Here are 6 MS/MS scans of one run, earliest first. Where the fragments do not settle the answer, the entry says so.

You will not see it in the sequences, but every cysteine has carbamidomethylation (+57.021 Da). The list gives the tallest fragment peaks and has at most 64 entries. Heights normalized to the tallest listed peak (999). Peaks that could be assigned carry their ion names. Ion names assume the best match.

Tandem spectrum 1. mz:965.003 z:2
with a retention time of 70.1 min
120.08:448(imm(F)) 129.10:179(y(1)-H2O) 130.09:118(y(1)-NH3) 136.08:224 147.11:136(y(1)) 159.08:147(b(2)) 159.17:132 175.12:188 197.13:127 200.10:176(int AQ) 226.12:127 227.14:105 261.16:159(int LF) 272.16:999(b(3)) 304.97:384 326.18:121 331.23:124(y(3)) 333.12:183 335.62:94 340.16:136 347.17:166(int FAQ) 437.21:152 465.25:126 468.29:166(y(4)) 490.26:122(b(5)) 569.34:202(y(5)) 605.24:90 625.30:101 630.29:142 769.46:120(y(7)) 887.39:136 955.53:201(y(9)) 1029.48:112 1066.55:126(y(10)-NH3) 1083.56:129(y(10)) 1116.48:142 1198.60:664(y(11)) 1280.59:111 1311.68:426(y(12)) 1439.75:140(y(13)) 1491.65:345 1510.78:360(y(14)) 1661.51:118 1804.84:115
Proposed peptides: {"SALFAQIN[Deamidated]QGESITHALK": "99%"}
Protein's organism: Mus musculus; Neutral mass: 1927.991 Da

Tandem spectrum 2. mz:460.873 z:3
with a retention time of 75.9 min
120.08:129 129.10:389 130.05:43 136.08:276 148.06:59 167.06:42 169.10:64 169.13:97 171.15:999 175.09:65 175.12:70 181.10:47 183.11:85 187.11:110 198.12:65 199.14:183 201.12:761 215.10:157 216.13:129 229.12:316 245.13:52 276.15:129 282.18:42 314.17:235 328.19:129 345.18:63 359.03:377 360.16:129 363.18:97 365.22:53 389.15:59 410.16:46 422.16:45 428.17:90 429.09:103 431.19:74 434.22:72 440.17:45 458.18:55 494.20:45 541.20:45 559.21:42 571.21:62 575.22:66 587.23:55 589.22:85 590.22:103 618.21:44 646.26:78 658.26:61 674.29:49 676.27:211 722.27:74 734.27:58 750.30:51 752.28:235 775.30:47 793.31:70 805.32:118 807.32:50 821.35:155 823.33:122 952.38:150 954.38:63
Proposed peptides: unknown
Neutral mass: 1379.597 Da

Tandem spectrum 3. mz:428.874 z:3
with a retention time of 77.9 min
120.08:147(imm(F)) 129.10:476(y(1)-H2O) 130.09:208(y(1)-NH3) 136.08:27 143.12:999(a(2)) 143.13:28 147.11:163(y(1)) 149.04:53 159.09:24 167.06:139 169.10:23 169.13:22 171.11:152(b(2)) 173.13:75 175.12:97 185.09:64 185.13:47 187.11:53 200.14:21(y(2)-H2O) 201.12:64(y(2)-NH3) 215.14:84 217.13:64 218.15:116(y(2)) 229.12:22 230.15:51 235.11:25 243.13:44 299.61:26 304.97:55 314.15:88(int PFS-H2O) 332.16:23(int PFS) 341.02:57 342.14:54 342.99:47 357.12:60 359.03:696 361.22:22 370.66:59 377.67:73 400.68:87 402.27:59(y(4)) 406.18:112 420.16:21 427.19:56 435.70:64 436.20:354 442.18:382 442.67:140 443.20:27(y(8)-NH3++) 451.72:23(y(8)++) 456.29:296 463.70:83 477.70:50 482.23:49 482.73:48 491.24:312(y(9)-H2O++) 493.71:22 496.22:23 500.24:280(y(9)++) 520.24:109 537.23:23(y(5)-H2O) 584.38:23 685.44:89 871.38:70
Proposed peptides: {"GIDPFSLDALAK + a calcium ion in place of two protons (+37.947 Da) (site open)": "90%"}
Protein's organism: Mus musculus; Neutral mass: 1283.600 Da

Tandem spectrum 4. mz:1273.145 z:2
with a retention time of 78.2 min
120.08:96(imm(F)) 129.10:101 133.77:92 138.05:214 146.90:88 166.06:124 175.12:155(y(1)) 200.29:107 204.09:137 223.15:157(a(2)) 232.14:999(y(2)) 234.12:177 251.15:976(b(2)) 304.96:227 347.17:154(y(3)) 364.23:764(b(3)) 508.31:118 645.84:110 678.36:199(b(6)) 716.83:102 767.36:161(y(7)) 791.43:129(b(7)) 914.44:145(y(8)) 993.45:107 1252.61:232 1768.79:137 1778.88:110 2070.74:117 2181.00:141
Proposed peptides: {"LHIAQDINQENLQLFLGSYN[Deamidated]GR as its M+1 isotope": "90%"}
Protein's organism: Mus musculus; Neutral mass: 2544.275 Da (M+1 peak)

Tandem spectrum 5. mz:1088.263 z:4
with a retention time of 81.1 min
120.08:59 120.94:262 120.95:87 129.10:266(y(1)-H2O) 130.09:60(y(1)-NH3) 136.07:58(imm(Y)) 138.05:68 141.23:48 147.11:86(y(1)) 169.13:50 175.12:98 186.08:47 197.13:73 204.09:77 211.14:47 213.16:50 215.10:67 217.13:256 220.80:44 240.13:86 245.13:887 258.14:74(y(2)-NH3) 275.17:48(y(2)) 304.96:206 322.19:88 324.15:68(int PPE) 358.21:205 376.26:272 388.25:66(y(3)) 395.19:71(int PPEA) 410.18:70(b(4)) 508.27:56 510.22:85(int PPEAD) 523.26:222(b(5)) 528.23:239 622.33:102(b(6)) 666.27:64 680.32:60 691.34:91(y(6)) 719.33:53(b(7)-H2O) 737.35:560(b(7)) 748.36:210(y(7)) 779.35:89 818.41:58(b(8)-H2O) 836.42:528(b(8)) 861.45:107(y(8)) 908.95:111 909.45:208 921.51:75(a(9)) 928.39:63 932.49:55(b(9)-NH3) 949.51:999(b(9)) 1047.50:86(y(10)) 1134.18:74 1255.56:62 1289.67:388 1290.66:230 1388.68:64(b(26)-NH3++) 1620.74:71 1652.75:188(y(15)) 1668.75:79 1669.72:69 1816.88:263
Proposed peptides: {"HSNALVDVLPPEADSSIM[Oxidation]MLTSDQKPDVMYADIGGMDIQK as its M+2 isotope": "30%", "HSNALVDVLPPEADSSIMM[Oxidation]LTSDQKPDVMYADIGGMDIQK as its M+2 isotope": "30%", "HSNALVDVLPPEADSSIMMLTSDQKPDVM[Oxidation]YADIGGMDIQK as its M+2 isotope": "25%"}
Protein's organism: Mus musculus; Neutral mass: 4349.023 Da (M+2 peak)

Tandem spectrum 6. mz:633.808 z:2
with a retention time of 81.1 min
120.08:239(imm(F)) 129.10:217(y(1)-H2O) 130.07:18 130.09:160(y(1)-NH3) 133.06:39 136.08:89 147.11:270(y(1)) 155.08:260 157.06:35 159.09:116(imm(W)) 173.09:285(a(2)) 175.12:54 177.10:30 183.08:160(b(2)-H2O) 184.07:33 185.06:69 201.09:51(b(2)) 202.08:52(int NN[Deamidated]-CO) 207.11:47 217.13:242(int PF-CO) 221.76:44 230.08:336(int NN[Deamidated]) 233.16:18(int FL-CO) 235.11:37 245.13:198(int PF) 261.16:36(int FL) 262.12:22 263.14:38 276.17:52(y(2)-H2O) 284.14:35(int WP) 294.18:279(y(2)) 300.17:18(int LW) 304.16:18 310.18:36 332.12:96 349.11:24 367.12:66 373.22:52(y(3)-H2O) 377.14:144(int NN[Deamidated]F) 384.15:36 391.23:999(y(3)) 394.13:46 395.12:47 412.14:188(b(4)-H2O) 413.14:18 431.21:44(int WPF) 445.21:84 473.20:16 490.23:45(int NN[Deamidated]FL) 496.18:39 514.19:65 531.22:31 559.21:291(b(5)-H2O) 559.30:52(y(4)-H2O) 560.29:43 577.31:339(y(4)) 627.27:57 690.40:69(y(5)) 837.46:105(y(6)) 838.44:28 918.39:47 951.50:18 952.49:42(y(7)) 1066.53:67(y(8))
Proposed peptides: {"EANN[Deamidated]FLWPFK": "70%", "EAN[Deamidated]NFLWPFK": "25%"}
Protein's organism: Mus musculus; Neutral mass: 1265.601 Da

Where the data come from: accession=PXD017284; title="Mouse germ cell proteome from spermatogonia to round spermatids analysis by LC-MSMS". The biological material was derived from Mus musculus. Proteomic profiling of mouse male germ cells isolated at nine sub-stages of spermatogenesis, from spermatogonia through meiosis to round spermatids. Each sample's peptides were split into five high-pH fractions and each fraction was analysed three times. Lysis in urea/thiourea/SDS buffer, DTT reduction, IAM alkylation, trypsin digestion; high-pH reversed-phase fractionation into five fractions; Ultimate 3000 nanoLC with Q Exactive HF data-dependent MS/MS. Conditions of this sample: material: male germ cells; fraction: fraction 3. The enzyme used for digestion was trypsin. The peptide ions were fragmented by HCD; the mass spectrometer was Q Exactive HF.